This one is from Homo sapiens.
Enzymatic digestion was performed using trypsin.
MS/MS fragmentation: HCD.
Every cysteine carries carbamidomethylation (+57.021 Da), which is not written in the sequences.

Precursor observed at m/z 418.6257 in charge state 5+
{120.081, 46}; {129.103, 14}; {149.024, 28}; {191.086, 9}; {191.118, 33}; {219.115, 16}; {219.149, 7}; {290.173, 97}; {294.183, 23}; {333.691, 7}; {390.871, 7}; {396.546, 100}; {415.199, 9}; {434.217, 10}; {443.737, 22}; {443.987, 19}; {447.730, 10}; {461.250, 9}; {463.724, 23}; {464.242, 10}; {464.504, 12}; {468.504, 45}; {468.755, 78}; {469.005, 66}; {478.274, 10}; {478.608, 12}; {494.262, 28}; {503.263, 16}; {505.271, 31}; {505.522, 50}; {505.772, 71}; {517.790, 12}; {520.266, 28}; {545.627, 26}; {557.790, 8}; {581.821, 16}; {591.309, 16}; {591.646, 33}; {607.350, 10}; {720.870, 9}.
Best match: AFVHSDAAKQINIDFRTR
How sure: highly likely
PTMs: none
Formula: C92H145N29O27
Protein: Regulator of G-protein signaling 1 (RGS1, Q08116)
Position in protein: 139-156
Organism: Homo sapiens
Peak annotations:
| m/z | ion |
|---|---|
| 290.173 | y(4)++ |
| 120.081 | imm. F |
| 591.646 | y(15)+++ isotope |
| 191.118 | a(2) |
| 545.627 | y(14)+++ |
| 219.115 | b(2) |
| 591.309 | y(15)+++ |
| 581.821 | y(9)++ |
| 517.790 | y(8)++ |
| 478.608 | y(12)+++ isotope |
| 478.274 | y(12)+++ |
| 464.242 | b(9)++ |
| 461.250 | y(7)++ |